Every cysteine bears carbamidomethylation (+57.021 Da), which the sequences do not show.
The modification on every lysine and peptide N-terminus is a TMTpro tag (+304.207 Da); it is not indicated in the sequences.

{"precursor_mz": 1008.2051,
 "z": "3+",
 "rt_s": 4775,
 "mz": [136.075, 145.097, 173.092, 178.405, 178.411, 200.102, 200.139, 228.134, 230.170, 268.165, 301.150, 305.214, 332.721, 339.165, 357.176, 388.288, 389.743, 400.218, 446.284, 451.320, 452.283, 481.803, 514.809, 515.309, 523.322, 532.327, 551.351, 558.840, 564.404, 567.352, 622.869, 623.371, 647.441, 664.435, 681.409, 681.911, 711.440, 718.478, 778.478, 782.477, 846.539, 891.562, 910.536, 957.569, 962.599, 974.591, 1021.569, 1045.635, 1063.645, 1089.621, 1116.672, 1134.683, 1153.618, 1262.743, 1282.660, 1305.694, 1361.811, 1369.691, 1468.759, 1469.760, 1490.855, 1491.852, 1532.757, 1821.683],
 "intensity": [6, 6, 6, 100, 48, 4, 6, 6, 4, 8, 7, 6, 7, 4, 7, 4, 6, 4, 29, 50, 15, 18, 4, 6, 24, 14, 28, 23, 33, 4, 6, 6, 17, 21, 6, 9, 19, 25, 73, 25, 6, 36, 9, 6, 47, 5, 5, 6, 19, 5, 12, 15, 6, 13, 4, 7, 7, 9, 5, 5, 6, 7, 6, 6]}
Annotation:
451.320 → y1 +K
564.404 → y2 +L
711.440 → y3 +M(ox)
782.477 → y4 +A
910.536 → y5 +Q
1153.618 → y7 +DQ
1282.660 → y8 +E
1369.691 → y9 +S
1532.757 → y10 +Y
452.283 → b1 +F
551.351 → b2 +V
664.435 → b3 +L
778.478 → b4 +N
891.562 → b5 +L
962.599 → b6 +A
1063.645 → b7 +T
1134.683 → b8 +A
1262.743 → b9 +Q
1361.811 → b10 +V
1490.855 → b11 +E
647.441 → y3-CH4SO
718.478 → y4-CH4SO
846.539 → y5-CH4SO
974.591 → y6-CH4SO
1021.569 → y6-NH3
1089.621 → y7-CH4SO
1305.694 → y9-CH4SO
1468.759 → y10-CH4SO
1045.635 → b7-H2O
1116.672 → b8-H2O
145.097 → int(AT-CO)
173.092 → int(AT)
200.102 → int(AQ)
200.139 → int(LN-CO)
228.134 → int(LN)
301.150 → int(TAQ)
339.165 → int(QVE-H2O)
357.176 → int(QVE)
400.218 → int(NLAT)
136.075 → imm. Y
305.214 → cleaved tag
1469.760 → y10-CH4SO isotope
1491.852 → b11 isotope
Proposed peptides:
1) FVLNLATAQVEYSEDQQAM(ox)LK | secure
Mods: oxidation on M19 | Elemental formula: C122[13C]14H218N28[15N]4O42S | Theoretical neutral mass: 3021.5978 Da | Mass error: -1.4 ppm | Explained intensity: 64% | Bonds covered: 19 of 20 | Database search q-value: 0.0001 | Protein match: Kinesin-like protein KIF1A (KIF1A, Q12756) | Position in protein: 1617-1637 | Taxon: Homo sapiens

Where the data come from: Derived from Homo sapiens. Proteins were proteolysed with trypsin. Fragmentation: HCD; instrument: Orbitrap Fusion Lumos.